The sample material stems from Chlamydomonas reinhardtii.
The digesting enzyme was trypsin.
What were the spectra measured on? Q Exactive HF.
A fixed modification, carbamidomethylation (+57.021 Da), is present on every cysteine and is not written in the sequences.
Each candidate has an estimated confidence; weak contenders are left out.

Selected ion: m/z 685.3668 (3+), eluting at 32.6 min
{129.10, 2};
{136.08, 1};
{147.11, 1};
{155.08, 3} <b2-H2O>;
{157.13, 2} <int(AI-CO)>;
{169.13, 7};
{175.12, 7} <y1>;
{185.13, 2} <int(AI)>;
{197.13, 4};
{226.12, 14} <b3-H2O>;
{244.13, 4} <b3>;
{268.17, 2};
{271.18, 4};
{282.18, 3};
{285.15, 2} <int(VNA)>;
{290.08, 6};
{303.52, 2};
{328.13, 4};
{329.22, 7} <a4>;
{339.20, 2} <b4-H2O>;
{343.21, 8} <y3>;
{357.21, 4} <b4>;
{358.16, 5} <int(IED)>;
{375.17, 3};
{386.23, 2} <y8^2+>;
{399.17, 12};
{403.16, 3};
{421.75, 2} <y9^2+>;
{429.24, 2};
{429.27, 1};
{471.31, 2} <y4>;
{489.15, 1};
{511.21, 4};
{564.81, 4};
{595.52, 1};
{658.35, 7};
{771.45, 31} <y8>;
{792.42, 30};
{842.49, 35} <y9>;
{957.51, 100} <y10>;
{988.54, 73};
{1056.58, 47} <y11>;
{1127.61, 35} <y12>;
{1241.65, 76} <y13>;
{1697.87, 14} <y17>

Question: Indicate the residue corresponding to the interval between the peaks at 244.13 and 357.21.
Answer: The difference is 113.08, which corresponds to leucine or isoleucine (L/I), residue mass 113.08.

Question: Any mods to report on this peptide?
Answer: No, nothing to report.

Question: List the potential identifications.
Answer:
- ATAIIEDVNAVDAGATAKPAR - 0.99

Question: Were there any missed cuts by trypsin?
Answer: None present.

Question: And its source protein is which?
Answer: NusG-like N-terminal domain-containing protein (CHLRE_06g284550v5, A0A2K3DPV0), residues 21 to 41.

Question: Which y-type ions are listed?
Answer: y1, y3, y4, y8, y9, y10, y11, y12, y13 and y17.